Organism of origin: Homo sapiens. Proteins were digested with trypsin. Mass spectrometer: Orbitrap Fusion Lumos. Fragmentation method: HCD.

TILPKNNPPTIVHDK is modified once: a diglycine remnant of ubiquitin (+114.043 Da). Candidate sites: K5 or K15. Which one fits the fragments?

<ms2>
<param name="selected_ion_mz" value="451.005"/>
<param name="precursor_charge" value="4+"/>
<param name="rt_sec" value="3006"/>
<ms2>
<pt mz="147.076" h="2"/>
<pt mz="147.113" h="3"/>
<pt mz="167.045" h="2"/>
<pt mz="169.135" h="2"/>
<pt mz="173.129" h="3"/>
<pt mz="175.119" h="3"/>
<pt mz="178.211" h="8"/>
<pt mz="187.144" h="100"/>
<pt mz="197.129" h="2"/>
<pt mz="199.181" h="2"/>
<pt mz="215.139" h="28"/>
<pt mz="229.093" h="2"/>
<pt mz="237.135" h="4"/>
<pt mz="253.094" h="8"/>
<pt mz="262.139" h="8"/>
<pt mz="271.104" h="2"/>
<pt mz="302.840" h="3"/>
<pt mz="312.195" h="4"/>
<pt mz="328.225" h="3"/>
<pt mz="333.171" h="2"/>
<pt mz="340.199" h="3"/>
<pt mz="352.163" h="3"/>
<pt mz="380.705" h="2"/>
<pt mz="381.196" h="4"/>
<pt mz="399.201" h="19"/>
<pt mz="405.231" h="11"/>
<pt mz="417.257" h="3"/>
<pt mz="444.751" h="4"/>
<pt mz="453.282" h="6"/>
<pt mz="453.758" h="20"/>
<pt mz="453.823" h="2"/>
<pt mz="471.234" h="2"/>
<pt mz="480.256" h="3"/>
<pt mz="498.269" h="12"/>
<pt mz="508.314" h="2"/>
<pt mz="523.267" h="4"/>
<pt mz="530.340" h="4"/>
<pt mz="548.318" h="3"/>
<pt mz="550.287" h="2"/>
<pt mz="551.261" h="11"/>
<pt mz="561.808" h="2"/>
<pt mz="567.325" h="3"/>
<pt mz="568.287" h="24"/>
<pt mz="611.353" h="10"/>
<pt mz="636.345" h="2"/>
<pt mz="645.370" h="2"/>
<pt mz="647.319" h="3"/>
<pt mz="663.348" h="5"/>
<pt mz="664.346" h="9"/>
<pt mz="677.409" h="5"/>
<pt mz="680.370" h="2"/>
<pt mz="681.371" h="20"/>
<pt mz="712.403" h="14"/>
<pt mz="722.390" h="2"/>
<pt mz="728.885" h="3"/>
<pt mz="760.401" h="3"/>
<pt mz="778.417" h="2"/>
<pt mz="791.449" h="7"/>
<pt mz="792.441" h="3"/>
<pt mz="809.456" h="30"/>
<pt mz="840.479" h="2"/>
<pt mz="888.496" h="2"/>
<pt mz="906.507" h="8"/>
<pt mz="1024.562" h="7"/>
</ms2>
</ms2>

Result: site K5, TILPK(+114.04)NNPPTIVHDK. There is a fit between y3 at 399.201, y8^2+ at 453.758 and y7 at 809.456 and K5, and none between y3 at 399.201, y8^2+ at 453.758 and y7 at 809.456 and K15.

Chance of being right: 0.99
Assigned peaks: 147.113 y1 | 187.144 a2 | 197.129 b2-H2O | 215.139 b2 | 229.093 NN internal | 237.135 VH internal | 253.094 HD internal | 262.139 y2 | 302.840 y8^3+ | 312.195 PTI internal | 328.225 b3 | 340.199 PK(+114.04) internal | 352.163 VHD internal | 399.201 y3 | 405.231 y7^2+ | 444.751 y8-H2O^2+ | 453.282 LPK(+114.04) internal | 453.758 y8^2+ | 471.234 K(+114.04)NN internal | 480.256 y4-H2O | 498.269 y4 | 508.314 PPTIV internal | 548.318 PTIVH internal | 567.325 y14^3+ | 568.287 PK(+114.04)NN internal | 611.353 y5 | 645.370 PPTIVH internal | 663.348 PTIVHD internal | 712.403 y6 | 728.885 y12-NH3^2+ | 791.449 y7-H2O | 809.456 y7 | 888.496 y8-H2O | 906.507 y8